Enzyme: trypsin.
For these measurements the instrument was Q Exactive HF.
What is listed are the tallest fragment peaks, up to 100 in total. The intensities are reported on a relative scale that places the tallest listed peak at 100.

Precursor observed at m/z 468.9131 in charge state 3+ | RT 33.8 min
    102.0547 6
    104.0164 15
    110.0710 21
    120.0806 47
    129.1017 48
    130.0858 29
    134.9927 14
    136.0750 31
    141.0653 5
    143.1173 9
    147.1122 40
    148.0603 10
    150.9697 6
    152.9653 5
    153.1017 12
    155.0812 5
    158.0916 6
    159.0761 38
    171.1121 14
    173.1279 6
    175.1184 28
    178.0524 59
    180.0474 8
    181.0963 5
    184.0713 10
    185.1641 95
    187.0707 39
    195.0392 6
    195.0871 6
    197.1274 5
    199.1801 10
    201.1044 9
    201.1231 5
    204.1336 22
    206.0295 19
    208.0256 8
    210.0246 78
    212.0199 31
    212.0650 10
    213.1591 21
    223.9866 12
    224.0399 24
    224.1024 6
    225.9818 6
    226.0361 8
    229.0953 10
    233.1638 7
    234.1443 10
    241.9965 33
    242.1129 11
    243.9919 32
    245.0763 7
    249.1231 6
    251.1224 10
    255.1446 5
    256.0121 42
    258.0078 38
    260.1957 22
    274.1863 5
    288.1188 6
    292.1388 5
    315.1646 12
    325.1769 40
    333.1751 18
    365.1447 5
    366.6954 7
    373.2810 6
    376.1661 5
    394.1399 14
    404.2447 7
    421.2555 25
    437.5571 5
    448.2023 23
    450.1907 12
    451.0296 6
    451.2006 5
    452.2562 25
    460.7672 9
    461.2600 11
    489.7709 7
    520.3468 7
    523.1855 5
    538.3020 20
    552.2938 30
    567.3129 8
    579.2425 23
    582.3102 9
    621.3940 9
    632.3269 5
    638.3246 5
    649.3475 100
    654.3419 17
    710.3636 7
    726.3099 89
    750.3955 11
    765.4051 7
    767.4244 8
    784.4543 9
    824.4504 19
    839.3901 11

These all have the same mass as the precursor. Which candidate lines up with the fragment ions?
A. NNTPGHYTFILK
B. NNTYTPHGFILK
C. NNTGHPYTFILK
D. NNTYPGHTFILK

(A)
Count the b and y ions that match: 10 for A, 6 for B, 8 for C and 7 for D.

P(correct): 99%
Identified fragments: imm(H) at 110.07, imm(F) at 120.08, y1-H2O at 129.10, y1-NH3 at 130.09, imm(Y) at 136.08, y1 at 147.11, b2-NH3 at 212.07, b2 at 229.10, y2 at 260.20, y3 at 373.28, y7-H2O++ at 452.26, y7++ at 461.26, y8++ at 489.77, y4 at 520.35, y9++ at 538.30, y5 at 621.39, y6-NH3 at 767.42, y6 at 784.45
Another precursor seems to contribute: DATPMFVR, 2+, precursor 468.73. Ions: y1 at 175.12, b2 at 187.07, y2 at 274.19, b3 at 288.12, y3 at 421.26, y4 at 552.29, y5 at 649.35, y6 at 750.40